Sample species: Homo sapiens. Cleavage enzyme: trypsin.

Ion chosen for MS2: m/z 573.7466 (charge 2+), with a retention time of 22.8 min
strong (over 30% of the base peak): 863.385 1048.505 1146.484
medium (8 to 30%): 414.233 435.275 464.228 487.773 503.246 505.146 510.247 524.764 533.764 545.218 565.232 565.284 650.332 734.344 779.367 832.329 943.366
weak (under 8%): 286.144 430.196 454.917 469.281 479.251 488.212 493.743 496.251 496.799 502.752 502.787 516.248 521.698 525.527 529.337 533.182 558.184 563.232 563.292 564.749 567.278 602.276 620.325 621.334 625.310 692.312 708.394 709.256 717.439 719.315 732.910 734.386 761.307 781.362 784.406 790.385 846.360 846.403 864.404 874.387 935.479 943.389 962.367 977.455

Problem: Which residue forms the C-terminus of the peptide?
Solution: It is arginine (R).

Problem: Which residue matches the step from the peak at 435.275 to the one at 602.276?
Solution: The residue matching the gap of 167.001 is serine (S) with phosphorylation, residue mass 166.998.

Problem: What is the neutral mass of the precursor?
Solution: It comes to 1145.479 Da, via (m/z − 1.00728) × 2.

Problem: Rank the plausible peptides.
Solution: {"GKEDDS[Phospho]FLR": "99%"}

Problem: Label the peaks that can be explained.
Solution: {"430.196": "b4+", "435.275": "y3+", "496.251": "y8-H3PO4++", "524.764": "prec-H3PO4++", "545.218": "b5+", "564.749": "prec-H2O++", "565.232": "prec-NH3++", "602.276": "y4+", "734.344": "y6-H3PO4+", "761.307": "b7-H3PO4+", "832.329": "y6+", "863.385": "y7-H3PO4+", "874.387": "b8-H3PO4+", "943.366": "y7-H2O+", "1146.484": "prec+"}